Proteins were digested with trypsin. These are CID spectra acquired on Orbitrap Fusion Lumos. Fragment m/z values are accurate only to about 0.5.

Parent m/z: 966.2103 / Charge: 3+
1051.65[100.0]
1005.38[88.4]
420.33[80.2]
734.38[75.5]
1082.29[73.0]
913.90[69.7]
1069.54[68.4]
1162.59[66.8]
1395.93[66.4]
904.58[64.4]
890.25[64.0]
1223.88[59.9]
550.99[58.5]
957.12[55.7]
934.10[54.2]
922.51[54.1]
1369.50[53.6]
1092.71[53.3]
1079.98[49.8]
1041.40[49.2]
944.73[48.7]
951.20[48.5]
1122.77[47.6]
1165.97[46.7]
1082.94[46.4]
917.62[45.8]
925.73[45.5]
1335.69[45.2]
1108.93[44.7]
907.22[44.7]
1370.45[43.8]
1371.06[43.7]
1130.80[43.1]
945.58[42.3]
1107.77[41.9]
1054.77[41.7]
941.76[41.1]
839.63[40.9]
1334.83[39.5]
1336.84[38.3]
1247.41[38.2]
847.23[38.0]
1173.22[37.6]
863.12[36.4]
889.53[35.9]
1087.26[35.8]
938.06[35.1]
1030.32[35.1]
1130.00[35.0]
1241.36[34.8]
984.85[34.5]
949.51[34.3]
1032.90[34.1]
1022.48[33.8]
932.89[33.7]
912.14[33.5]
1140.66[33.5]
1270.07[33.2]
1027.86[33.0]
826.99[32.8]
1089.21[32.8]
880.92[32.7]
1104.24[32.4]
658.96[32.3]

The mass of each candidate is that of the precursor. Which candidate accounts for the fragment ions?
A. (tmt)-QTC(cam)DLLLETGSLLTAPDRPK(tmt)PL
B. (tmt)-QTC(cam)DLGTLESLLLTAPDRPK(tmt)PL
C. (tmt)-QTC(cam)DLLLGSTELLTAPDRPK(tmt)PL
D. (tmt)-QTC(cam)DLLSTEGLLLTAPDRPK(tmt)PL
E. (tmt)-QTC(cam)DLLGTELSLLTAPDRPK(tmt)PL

B: (tmt)-QTC(cam)DLGTLESLLLTAPDRPK(tmt)PL. The matched b and y ions number 13 for A, 16 for B, 14 for C, 13 for D and 14 for E.

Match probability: 99%
Fragment annotation: b4 734.38 | y5 839.63 | y14++ 890.25 | b6 904.58 | y7 1051.65 | y18++ 1082.29 | b18++ 1107.77 | y8 1122.77 | y9 1223.88 | b20++ or b10 1334.83